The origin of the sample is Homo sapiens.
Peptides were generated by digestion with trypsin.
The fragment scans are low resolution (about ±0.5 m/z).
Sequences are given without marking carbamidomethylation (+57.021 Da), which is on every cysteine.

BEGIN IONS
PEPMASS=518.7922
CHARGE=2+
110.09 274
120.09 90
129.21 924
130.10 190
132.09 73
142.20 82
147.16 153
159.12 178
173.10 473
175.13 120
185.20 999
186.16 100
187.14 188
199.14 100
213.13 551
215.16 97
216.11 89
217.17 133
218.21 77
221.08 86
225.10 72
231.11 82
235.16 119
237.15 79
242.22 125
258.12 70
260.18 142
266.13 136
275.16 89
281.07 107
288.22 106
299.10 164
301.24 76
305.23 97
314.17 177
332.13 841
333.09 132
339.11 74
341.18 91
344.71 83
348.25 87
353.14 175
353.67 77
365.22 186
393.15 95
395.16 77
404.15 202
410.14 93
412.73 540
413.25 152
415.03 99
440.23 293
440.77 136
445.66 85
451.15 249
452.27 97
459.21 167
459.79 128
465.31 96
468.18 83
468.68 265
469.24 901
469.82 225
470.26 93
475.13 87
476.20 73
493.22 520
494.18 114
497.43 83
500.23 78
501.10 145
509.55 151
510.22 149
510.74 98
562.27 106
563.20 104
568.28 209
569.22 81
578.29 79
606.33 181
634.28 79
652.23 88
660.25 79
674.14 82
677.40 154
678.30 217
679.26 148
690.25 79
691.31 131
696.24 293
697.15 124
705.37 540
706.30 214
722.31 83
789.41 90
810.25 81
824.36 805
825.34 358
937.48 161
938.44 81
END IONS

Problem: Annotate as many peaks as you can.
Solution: Imm-H 110.09, y1 120.09, a2 185.20, b2 213.13, y3 332.13, b3 341.18, y7^2 412.73, y4-18 or b4-18 451.15, y4 or b4 469.24, b5 or y5 568.28, y6-18 678.30, y6 696.24, y6 13C 697.15, b6 705.37, b6 13C 706.30, y7 824.36, y7 13C 825.34, y8 937.48, y8 13C 938.44

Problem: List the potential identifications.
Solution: VLKQVHPDT
Match confidence: secure, 99%
Lower-ranked matches: nothing close

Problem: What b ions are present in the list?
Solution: b2, b3 and b6.

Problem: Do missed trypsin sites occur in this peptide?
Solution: Yes, 1; the enzyme did not cut after K3.

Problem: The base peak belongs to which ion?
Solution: Ion a2 is the peak at m/z 185.20: the first 2 residues (VL), charge 1+, minus CO.

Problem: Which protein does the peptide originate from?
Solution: Histone H2B type 3-B (H2BC26, Q8N257), residues 45 to 53; it is shared, with other genes numbering 14.